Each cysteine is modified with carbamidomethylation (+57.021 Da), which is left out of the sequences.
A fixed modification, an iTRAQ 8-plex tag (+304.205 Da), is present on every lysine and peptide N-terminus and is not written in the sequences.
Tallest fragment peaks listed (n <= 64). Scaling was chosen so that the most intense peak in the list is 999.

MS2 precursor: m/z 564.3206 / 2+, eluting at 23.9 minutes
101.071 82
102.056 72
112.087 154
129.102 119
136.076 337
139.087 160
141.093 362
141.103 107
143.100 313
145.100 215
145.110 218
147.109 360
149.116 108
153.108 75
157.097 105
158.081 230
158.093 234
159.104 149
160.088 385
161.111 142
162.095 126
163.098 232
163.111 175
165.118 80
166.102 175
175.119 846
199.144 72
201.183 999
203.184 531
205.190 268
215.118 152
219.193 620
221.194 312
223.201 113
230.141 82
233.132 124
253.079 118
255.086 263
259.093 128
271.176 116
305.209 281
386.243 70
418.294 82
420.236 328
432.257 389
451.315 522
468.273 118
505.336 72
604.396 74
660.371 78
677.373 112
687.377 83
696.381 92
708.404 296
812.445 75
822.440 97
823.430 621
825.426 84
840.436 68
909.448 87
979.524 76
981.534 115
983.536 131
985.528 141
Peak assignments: 175.12 = y1, 432.26 = y4, 660.37 = y6, 468.27 = b1, 696.38 = b3, 158.09 = y1-NH3, 112.09 = Imm-R-NH3, 136.08 = Imm-Y
Peptide: YLDSIGR, medium, 70%
Precursor neutral mass: 1126.627 Da

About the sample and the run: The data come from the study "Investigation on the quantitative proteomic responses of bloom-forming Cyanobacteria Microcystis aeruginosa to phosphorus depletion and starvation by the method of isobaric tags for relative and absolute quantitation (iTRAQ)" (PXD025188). The specimen is from Microcystis aeruginosa. The sample: strain: FACHB-905; material: cells; medium: BG-11 with varied phosphorus; time: 7 days; mixed conditions: phosphorus 5.4 mg/L (2 replicates), 0.054 mg/L (3 replicates), 0 mg/L (3 replicates); fraction: SCX fraction 6. Enzyme used for proteolysis: trypsin. MS/MS on Q Exactive HF, fragmentation by HCD.